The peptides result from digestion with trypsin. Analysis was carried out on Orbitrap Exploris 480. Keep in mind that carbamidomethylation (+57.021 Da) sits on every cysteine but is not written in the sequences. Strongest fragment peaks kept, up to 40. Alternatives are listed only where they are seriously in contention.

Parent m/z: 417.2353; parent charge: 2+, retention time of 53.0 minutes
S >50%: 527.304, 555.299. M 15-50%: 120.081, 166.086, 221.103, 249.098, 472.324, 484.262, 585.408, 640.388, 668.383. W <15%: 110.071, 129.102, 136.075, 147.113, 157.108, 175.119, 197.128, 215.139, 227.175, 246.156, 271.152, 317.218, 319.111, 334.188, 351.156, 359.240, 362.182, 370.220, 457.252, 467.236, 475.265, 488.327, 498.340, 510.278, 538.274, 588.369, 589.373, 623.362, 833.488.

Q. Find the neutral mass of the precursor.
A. 832.456 Da, obtained as 2 × (m/z − 1.00728).

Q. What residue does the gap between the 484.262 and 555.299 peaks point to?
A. Subtraction gives 71.037, which matches the residue mass of alanine (A) (71.037).

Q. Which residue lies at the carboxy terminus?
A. Residue: phenylalanine (F).

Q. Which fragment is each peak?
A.
* 555.299 = b5
* 527.304 = a5
* 640.388 = a6
* 484.262 = b4
* 120.081 = immonium F
* 166.086 = y1
* 668.383 = b6
* 370.220 = b3
* 538.274 = b5-NH3
* 271.152 = b2
* 467.236 = b4-NH3

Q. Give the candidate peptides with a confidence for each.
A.
1) RNVNAIF | 98%

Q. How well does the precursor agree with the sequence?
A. The error is +0.6 ppm relative to the theoretical m/z of 417.2350.